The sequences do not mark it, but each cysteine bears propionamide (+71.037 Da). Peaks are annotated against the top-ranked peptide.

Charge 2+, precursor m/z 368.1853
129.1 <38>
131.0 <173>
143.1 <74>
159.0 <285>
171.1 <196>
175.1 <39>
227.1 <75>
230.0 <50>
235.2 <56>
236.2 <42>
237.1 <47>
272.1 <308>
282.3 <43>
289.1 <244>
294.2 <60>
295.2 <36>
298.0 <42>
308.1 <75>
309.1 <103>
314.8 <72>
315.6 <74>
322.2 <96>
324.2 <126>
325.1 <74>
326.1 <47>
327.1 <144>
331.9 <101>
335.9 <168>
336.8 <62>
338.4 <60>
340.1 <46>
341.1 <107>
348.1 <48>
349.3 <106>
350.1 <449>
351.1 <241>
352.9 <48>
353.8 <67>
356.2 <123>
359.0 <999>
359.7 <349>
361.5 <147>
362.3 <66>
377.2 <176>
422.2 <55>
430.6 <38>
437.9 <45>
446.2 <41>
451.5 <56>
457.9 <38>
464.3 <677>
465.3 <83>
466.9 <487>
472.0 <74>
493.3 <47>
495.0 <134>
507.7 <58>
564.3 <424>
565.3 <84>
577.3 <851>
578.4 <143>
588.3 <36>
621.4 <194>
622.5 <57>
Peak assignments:
ion	m/z
precursor-H2O++	359.0
y5+	577.3
y4+	464.3
b3+	272.1
b2+	159.0
y5++	289.1
y3+	377.2
a2+	131.0
y5+ M+1	578.4
y4+ M+1	465.3
y1+	175.1
Candidate: SALSSDR
Estimated probability: 99%
Modifications: none
Elemental formula: C28H50N10O13
Monoisotopic mass: 734.3559 Da
Backbone bonds with an ion: 4 of 6
Measured neutral mass: 734.356 Da

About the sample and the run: Recorded for this sample: run type: fraction series; organism: Methanosaeta and Candidatus Velamenicoccus archaeovorus (enrichment culture); material: cells; medium: methanogenic medium with limonene as carbon source; extract: 10 000 S pellet (10kS cells); fraction: gel slice 02. Proteins were cut into peptides with trypsin. Mass spectrometer: LTQ Orbitrap Velos. Fragmentation method: CID. Fragments were measured at unit resolution, so match them within 0.5 m/z.